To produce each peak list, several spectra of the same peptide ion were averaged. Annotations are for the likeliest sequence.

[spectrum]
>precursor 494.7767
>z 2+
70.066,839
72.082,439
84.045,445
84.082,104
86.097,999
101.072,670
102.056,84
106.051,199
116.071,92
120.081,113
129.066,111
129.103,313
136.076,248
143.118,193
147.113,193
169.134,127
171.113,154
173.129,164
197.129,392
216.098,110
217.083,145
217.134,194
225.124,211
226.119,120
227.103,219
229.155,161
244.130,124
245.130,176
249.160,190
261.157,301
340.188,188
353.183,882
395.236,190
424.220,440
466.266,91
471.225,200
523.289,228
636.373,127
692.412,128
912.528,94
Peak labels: 147.113 [y1] | 261.157 [y2] | 424.220 [y3] | 523.289 [y4] | 636.373 [y5] | 225.124 [b2] | 353.183 [b3] | 466.266 [b4] | 129.103 [y1-H2O] | 244.130 [y2-NH3] | 84.045 [a1] | 197.129 [a2] | 72.082 [V immonium] | 84.082 [K-NH3 immonium] | 86.097 [L/I immonium] | 101.072 [Q immonium] | 136.076 [Y immonium]
Suggested sequence: E[Glu->pyro-Glu]LQLVYNK
Confidence: 99%
Modifications: cyclisation to pyroglutamate on E1
Chemical formula: C46H73N11O13
Backbone bonds with an ion: 6 of 7
Residues whose order the peaks leave open: E1-L2

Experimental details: This sample is of Escherichia coli origin. Fragmented by HCD.